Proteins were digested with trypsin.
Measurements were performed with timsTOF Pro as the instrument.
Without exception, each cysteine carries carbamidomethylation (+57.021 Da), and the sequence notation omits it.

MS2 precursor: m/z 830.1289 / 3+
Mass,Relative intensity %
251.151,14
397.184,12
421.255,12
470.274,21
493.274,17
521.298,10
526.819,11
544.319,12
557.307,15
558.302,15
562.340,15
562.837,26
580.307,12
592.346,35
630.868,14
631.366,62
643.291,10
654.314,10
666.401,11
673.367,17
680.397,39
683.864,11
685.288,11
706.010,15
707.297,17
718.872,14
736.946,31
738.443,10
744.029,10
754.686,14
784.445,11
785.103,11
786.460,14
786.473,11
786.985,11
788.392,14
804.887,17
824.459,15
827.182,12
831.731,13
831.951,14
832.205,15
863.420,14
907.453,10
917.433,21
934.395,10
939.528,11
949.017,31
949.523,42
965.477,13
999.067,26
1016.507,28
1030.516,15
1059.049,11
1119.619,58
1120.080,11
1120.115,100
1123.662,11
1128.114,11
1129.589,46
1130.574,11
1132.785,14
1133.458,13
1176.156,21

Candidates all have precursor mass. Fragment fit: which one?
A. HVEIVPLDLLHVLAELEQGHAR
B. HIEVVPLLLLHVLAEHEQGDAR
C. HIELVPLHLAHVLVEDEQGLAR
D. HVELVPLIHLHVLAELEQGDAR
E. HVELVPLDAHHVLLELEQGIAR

Choose C, HIELVPLHLAHVLVEDEQGLAR.

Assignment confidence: 99%
Peak assignments: b2 (251.151), internal-LAHV (421.255), b8++ (470.274), b4 (493.274), b9++ (526.819), y5 (544.319), b10++ (562.340), b5 (592.346), b11++ (630.868), y6 (673.367), b12++ (680.397), y13++ (718.872), b13++ (736.946), y21+++ (784.445), b14++ (786.473), y7 (788.392), precursor-NH3+++ (824.459), y8 (917.433), b8 (939.528), y17++ (949.017), y17++ isotope (949.523), y9 (1016.507), y20++ (1119.619), y20++ isotope (1120.115), b10 (1123.662), y10 (1129.589), y21++ (1176.156)